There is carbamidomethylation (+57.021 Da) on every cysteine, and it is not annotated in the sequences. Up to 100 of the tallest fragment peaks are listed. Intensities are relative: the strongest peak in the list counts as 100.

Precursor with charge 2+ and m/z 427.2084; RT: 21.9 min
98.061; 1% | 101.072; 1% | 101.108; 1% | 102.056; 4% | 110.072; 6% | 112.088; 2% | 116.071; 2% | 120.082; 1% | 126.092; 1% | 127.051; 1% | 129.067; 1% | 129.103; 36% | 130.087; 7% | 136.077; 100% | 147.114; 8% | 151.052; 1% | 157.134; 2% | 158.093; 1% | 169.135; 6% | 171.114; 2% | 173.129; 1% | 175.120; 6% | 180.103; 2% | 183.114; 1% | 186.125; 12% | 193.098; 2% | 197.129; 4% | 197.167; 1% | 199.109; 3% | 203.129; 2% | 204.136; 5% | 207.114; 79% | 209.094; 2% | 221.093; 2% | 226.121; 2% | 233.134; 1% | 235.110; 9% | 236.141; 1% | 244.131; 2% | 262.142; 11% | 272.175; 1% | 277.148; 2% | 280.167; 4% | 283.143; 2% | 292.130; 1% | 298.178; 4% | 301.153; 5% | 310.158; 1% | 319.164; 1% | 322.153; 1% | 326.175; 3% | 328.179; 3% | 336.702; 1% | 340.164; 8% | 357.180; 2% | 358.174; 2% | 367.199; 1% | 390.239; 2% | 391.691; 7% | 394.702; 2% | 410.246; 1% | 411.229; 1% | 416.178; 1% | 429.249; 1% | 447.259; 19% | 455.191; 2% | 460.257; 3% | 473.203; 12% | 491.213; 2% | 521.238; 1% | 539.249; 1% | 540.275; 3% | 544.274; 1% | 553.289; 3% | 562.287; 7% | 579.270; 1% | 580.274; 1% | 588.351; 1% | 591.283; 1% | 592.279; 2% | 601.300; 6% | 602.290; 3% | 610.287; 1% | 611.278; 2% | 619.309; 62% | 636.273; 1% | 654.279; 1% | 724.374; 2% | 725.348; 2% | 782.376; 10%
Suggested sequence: AYGDGKDK
Estimated probability: 0.99
Could also be: nothing close
Chemical formula: C36H56N10O14
Monoisotopic mass: 852.3977 Da
Bond coverage: 7 of 7
Precursor neutral mass: 852.402 Da
Peak assignments:
101.108  imm K
129.103  y1-H2O
130.087  y1-NH3
136.077  imm Y
147.114  y1
186.125  int(GK)
193.098  int(YG-CO)
207.114  a2
221.093  int(YG)
235.110  b2
244.131  y2-H2O
262.142  y2
292.130  b3
301.153  y6-H2O^2
310.158  y6^2
358.174  int(GDGK)
390.239  y3
391.691  y7^2
416.178  int(DGKD)
429.249  y4-H2O
447.259  y4
544.274  y5-H2O
562.287  y5
592.279  b6
601.300  y6-H2O
619.309  y6
782.376  y7

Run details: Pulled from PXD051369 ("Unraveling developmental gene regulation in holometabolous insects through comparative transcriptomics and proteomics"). The sample comes from Bombyx mori. Sample conditions: material: whole animal; time: egg, freshly laid (white); stage: egg. Digestion enzyme: trypsin. Instrument: Orbitrap Exploris 480, HCD.